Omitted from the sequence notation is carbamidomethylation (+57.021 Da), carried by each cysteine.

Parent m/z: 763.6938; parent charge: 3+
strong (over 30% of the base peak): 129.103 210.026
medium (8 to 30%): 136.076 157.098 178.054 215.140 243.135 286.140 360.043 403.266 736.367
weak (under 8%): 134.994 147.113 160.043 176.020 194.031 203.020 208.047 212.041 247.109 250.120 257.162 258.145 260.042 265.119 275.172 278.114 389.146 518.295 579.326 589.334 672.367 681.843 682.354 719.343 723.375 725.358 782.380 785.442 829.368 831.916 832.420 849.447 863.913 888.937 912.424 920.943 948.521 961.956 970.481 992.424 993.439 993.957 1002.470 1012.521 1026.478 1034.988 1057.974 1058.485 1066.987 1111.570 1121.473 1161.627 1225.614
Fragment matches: y1+ +K at 147.11; y2+ +Q at 275.17; y3+ +K at 403.27; y4+ +D at 518.30; y5+ +A at 589.33; y6+ +M[+15.9949] at 736.37; y7+ +I at 849.45; y8+ +Y at 1012.52; y9+ +V at 1111.57; y10+ +N at 1225.61; y11++ +H at 681.84; y12++ +S at 725.36; y13++ +N at 782.38; y14++ +Y at 863.91; y15++ +N at 920.94; y16++ +Y at 1002.47; y17++ +E at 1066.99; b1+ +[+43.0058]-L at 157.10; b2+ +E at 286.14; y2-H2O+ at 257.16; y6-CH4SO+ at 672.37; y6-NH3+ at 719.34; y7-NH3+ at 832.42; y10-CH4SO+ at 1161.63; y14-CH4SO++ at 831.92; y15-CH4SO++ at 888.94; y15-NH3++ at 912.42; y16-NH3++ at 993.96; y17-CH4SO++ at 1034.99; y17-H2O++ at 1057.97; y17-NH3++ at 1058.49; a1+ at 129.10; a2+ at 258.15; int(YN-CO) at 250.12; int(YN) at 278.11; imm(Y) at 136.08
Top hit: [+43.0058]-LEYNYNSHNVYIM[+15.9949]ADKQK [0.90]
Calculated mass: 2288.0532 Da; Matched intensity: 51%; Backbone bonds with an ion: 17 of 17; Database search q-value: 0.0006; From protein: Green fluorescent protein (GFP, P42212); Protein positions: 141-158; Species: Aequorea victoria; Order taken from the database: none

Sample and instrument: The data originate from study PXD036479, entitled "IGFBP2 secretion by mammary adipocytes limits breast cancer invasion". The material is from Homo sapiens. Conditions of this sample: material: conditioned medium; extract: GFP-trap immunoprecipitation after DTBP cross-linking. Protein digestion was performed with trypsin. Spectra from Q Exactive HF, fragmentation method HCD.